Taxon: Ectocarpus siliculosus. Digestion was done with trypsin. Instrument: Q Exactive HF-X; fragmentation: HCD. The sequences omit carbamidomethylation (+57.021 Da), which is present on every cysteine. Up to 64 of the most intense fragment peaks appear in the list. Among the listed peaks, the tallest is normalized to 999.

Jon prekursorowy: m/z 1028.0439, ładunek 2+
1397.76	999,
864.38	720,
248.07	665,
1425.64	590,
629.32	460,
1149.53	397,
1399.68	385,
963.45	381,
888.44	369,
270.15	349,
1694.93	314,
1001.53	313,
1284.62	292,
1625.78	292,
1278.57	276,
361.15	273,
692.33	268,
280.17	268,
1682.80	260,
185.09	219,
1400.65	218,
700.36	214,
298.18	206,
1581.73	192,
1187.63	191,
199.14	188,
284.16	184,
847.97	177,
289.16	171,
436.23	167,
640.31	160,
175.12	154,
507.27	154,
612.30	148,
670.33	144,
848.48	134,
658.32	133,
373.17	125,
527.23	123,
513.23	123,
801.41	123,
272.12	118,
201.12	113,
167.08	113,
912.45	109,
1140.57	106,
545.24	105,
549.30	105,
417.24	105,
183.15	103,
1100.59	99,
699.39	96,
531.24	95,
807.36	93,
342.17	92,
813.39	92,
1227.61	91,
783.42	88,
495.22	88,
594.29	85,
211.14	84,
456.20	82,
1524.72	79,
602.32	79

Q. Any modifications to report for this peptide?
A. No, there is none to report.

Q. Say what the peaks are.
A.
y4: 417.24
y6 +PD: 629.32
y7 +A: 700.36
y8 +T: 801.41
y9 +S: 888.44
y10 +I: 1001.53
y11 +V: 1100.59
y12 +S: 1187.63
y14 +PI: 1397.76
y14 2+: 699.39
y17 +PSL: 1694.93
y17 2+: 847.97
b2 +SC: 248.07
b3 +I: 361.15
b5 +PS: 545.24
b6 +L: 658.32
y2-NH3: 201.12
b5-H2O: 527.23
b6-H2O: 640.31
int. TAP: 270.15
int. IPS-H2O: 280.17
int. IPS: 298.18

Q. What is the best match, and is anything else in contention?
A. SCIPSLPISVISTAPDAQAK
Confidence: very high, 99%
Other candidates: none in contention

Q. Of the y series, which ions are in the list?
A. y4, y6, y7, y8, y9, y10, y11, y12, y14 and y17.

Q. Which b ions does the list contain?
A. b2, b3, b5 and b6.